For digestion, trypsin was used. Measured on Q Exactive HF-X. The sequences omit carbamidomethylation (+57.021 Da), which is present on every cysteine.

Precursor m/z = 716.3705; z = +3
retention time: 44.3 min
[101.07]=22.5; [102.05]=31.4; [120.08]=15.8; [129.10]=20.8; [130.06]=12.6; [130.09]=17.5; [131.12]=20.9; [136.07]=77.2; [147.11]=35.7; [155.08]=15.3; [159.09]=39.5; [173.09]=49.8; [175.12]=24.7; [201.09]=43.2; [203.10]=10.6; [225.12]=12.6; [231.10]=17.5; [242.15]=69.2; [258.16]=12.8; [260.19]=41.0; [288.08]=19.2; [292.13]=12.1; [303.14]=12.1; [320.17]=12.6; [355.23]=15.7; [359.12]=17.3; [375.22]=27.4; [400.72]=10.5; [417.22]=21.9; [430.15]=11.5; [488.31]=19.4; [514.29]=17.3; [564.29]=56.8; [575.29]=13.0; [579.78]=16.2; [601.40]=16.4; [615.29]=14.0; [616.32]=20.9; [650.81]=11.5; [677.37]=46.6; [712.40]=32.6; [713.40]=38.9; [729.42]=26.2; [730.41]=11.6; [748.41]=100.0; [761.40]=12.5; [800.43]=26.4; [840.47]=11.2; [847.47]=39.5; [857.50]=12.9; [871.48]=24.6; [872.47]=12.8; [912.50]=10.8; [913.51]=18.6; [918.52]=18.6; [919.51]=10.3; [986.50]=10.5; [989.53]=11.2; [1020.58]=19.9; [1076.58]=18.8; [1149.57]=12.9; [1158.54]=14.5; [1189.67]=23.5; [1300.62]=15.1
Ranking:
#1 YRPAQLAAN[+0.9840]GDAAVALFNQR: 98%
PTMs: deamidation on N9 | Chemical formula: C94H147N29O29 | Calculated monoisotopic mass: 2146.0920 Da | Mass error: -1.1 ppm | Share of listed intensity explained: 49% | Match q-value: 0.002 | Measured neutral mass: 2146.090 Da | Residues whose order the peaks leave open: Y1-R2, P3-Q5, L6-A7, G10-D11, N18-Q19
Assignments: 101.07 [Q immonium] | 120.08 [F immonium] | 136.07 [Y immonium] | 175.12 [y1] | 242.15 [internal AAV] | 288.08 [internal N[+0.9840]GD] | 303.14 [b2-NH3] | 320.17 [b2] | 355.23 [internal AVAL] | 359.12 [internal AN[+0.9840]GD] | 400.72 [b7²⁺] | 417.22 [y3] | 564.29 [y4] | 579.78 [b11²⁺] | 615.29 [b12²⁺] | 616.32 [b5] | 650.81 [b13²⁺] | 677.37 [y5] | 748.41 [y6] | 800.43 [b7] | 847.47 [y7] | 871.48 [b8] | 918.52 [y8] | 986.50 [b9] | 989.53 [y9] | 1158.54 [b11] | 1300.62 [b13]